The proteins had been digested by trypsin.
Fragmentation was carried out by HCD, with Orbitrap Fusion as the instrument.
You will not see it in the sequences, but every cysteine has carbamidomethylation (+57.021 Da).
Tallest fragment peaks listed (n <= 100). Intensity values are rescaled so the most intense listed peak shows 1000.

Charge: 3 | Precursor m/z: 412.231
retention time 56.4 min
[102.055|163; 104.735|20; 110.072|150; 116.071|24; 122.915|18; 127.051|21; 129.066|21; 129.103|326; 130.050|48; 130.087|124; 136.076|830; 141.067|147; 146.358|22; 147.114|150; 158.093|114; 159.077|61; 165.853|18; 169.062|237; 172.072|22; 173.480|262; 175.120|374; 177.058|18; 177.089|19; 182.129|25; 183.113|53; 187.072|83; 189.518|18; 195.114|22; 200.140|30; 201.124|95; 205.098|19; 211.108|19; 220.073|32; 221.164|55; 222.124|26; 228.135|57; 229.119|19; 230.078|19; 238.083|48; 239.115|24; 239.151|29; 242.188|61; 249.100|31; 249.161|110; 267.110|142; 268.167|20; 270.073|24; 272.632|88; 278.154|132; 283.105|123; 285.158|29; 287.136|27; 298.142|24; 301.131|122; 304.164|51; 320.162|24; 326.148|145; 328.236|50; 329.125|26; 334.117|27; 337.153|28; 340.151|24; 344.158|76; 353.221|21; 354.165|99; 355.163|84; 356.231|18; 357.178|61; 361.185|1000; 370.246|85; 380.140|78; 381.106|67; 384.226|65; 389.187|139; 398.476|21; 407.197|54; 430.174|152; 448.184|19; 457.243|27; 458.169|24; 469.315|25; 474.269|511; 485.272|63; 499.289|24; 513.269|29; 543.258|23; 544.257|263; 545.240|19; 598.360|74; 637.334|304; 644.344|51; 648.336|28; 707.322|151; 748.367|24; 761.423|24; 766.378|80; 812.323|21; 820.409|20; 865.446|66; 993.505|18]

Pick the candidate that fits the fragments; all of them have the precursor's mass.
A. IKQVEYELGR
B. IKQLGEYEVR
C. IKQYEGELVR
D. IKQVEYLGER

Best fit: D

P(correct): 0.99
Matched peaks: Imm-E at 102.055; Imm-Y at 136.076; y(1)-NH3 at 158.093; y(1) at 175.120; internal-QV-CO at 200.140; internal-VE-CO at 201.124; internal-VE-H2O at 211.108; internal-QV at 228.135; internal-VE at 229.119; b(2) at 242.188; y(2)-NH3 at 287.136; y(2) at 304.164; y(3)-NH3 at 344.158; b(3)-NH3 at 353.221; internal-KQV at 356.231; internal-QVE at 357.178; y(3) at 361.185; b(3) at 370.246; y(4)-NH3 at 457.243; b(4) at 469.315; y(4) at 474.269; internal-KQVE at 485.272; b(5) at 598.360; y(5) at 637.334; y(6)-H2O at 748.367; b(6) at 761.423; y(6) at 766.378; y(7) at 865.446; y(8) at 993.505
Likely also present: EGNDLYHEMK (3+), giving y(1) at 147.114; b(2) at 187.072; y(2) at 278.154; y(3) at 407.197; y(4) at 544.257; y(5) at 707.322; y(6) at 820.409